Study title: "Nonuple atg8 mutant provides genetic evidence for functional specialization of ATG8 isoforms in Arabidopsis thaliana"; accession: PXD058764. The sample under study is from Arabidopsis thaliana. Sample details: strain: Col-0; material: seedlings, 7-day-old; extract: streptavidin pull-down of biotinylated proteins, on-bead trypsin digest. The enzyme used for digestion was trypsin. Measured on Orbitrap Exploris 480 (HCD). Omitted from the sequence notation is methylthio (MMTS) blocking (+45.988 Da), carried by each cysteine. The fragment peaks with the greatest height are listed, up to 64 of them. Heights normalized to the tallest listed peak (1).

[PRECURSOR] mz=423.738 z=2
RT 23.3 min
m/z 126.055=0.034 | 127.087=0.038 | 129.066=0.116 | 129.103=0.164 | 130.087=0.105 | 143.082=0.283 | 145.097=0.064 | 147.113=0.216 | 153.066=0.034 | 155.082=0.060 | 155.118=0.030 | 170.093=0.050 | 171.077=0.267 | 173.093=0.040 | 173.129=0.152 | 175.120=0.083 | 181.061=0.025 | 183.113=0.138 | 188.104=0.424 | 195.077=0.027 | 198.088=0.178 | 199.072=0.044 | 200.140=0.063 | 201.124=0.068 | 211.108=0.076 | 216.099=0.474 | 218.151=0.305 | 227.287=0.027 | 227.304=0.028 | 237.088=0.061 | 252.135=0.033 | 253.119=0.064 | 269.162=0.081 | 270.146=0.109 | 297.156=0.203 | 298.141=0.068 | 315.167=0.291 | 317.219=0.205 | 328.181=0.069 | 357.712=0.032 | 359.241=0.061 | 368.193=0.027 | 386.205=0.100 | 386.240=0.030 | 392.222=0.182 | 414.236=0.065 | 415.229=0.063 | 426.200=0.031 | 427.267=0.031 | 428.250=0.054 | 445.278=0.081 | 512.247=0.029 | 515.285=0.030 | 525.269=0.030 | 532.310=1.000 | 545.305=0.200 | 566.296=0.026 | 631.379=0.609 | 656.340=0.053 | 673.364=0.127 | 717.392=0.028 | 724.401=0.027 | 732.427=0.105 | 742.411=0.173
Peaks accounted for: 147.113 y_1, 218.151 y_2, 317.219 y_3, 445.278 y_4, 532.310 y_5, 631.379 y_6, 732.427 y_7, 216.099 b_2, 315.167 b_3, 129.103 y_1-H2O, 130.087 y_1-NH3, 200.140 y_2-H2O, 201.124 y_2-NH3, 427.267 y_4-H2O, 428.250 y_4-NH3, 515.285 y_5-NH3, 357.712 y_7-H2O²⁺, 198.088 b_2-H2O, 199.072 b_2-NH3, 297.156 b_3-H2O, 298.141 b_3-NH3, 512.247 b_5-H2O, 188.104 a_2, 415.229 precursor-NH3²⁺, 386.205 int(SQVA), 414.236 int(VSQV)
Ranked matches:
1. NTVSQVAK (99%)
Modified residues: none | Chemical formula: C35H63N11O13 | Calculated mass: 845.4607 Da | Bonds covered: 7 of 7 | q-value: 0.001